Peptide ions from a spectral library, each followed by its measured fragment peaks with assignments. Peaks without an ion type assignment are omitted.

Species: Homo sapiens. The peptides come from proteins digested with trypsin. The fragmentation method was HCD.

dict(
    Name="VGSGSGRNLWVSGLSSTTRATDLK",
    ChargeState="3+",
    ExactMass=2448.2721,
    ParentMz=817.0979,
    mz=[242.187,260.197,507.761,557.295,620.315,629.322,668.856,800.440,811.099,828.432,905.501,986.509,992.536,1014.510,1079.568,1086.544,1095.551,1103.569,1152.099,1175.607,1192.651,1200.608,1249.672,1257.627,1336.702,1370.723,1435.764],
    intensity=[52,444,78,51,47,20,64,44,84,133,43,20,114,155,261,62,999,40,103,54,44,24,84,62,228,20,50],
    assignment=["y2-H2O","y2","b10++","b11++","b13-H2O++","b13++","y13++","a9","p-H2O+++","b9","y8","a10","y9","b10","y10","b22-H2O++","b22++","y21++","b23++","y23++","y11","b12","y12","b13","y13","b14","y14"]
)
Confidence: secure

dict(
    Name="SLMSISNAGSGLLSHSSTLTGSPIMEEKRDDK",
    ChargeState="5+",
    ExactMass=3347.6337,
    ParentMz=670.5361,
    mz=[104.053,110.072,129.102,147.113,173.129,201.124,202.083,219.080,225.099,262.139,314.155,332.164,401.186,419.195,514.272,630.815,665.821,702.842,706.679,744.368,753.367,801.073,809.906,830.079,849.091,872.766,939.800,947.471,1050.487,1059.516],
    intensity=[159,56,129,112,999,500,68,81,67,65,80,79,78,71,67,159,62,171,68,130,192,203,61,161,289,68,78,55,55,71],
    assignment=["M immonium","H immonium","y1-H2O","y1","a2","b2","int. SN","int. MS","int. SH","y2","b3-H2O","b3","b4-H2O","b4","b5-H2O","y10++","y11-NH3++","y12++","y19+++","y20+++","y13++","y22+++","y14++","y23+++","y24+++","y25+++","y27+++","y17++","y8","y19++"]
)
Confidence: secure

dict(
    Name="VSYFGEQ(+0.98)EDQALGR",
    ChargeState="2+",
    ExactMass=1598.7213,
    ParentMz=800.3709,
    mz=[120.082,136.076,158.093,175.120,187.109,205.099,223.109,232.141,251.104,283.145,311.140,315.132,316.115,332.162,334.140,345.225,350.172,368.161,380.162,398.170,416.263,527.299,544.322,641.338,659.349,771.373,788.390,899.431,917.437,1046.484,1103.499,1250.565],
    intensity=[182,999,92,331,26,27,122,307,46,304,74,31,28,392,45,203,47,31,35,27,338,150,560,30,362,29,225,72,231,114,576,174],
    assignment=["F immonium","Y immonium","y1-NH3","y1","b2","int. FG","int. SY-CO","y2","int. SY","int. YF-CO","int. YF","int. DQA","int. GEQ(+0.98)","b3-H2O","int. FGE","y3","b3","int. YFG","int. SYF-H2O","int. SYF","y4","y5-NH3","y5","y6-H2O","y6","y7-NH3","y7","y8-H2O","y8","y9","y10","y11"]
)
Confidence: secure

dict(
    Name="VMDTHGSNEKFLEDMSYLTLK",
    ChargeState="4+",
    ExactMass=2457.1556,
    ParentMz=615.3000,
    mz=[110.072,120.082,129.103,130.087,136.076,147.113,187.145,195.089,203.122,215.140,219.081,223.109,231.117,233.166,239.115,242.187,243.134,247.076,251.103,260.198,261.161,354.143,358.163,360.194,361.246,378.204,456.320,465.238,474.331,485.182,505.230,584.253,637.395,724.428,802.359,855.469,937.971,970.497,971.396,1081.526,1099.535,1212.623,1359.693],
    intensity=[356,484,709,288,471,405,178,152,758,196,104,369,139,328,214,105,93,115,170,374,173,97,126,147,663,127,166,103,542,97,98,98,534,999,156,319,92,373,129,132,420,278,178],
    assignment=["H immonium","F immonium","y1-H2O","y1-NH3","Y immonium","y1","int. LT-CO","int. HG","a2","int. LT","int. MS","int. SY-CO","b2","int. FL-CO","int. TH","y2-H2O","int. LE","int. MD","int. SY","y2","int. FL","int. DTH","int. LED","int. YLT-H2O","y3","int. YLT","y4-H2O","int. SYLT","y4","int. MDTH","int. FLED","b5","y5","y6","b14++","y7","y16++","y8","b9","y9-H2O","y9","y10","y11"]
)
Confidence: secure